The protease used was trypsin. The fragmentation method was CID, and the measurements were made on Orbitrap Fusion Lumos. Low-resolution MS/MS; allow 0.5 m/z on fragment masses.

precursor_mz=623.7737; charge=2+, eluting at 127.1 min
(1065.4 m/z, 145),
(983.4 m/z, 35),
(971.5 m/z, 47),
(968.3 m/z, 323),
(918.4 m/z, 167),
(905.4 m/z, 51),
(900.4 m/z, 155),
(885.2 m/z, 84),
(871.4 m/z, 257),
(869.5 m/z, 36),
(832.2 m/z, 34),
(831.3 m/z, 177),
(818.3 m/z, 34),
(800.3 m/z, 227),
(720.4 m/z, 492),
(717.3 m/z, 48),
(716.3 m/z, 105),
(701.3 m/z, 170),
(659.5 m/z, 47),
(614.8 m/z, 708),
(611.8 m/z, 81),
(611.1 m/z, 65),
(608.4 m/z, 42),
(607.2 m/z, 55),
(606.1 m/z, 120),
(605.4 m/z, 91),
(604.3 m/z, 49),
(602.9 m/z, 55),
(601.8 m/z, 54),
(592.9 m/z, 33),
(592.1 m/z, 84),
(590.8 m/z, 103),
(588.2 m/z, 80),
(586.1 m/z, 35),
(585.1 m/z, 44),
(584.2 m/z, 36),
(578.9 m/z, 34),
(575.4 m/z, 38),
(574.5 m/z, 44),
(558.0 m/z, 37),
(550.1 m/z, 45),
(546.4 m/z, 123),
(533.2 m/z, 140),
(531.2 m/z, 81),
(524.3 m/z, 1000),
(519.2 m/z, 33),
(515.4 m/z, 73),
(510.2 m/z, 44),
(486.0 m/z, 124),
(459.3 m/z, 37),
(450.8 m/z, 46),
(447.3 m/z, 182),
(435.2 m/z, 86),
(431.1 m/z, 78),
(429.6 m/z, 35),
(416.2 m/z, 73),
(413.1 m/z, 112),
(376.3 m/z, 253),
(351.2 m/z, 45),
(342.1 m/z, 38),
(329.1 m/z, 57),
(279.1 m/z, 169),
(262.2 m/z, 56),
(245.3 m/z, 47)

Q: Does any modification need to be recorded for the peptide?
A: Yes, it has a TMT 6/10/11-plex tag on the N-terminus.

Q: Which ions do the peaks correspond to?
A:
parent-H2O^2+: 614.8
y7: 831.3
b7: 918.4
b7-H2O: 900.4
b8: 1065.4
y6: 716.3
b3: 531.2
y2: 329.1
y6 isotope: 717.3
y5-H2O: 584.2
y7 isotope: 832.2

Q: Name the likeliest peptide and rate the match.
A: [TMT6plex]-GEDNGESFY (99%)

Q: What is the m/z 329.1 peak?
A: m/z 329.1: y2, the last 2 residues (FY), charge 1+.

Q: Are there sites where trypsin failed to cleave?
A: It has none.

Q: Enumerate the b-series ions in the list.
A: b3, b7 and b8.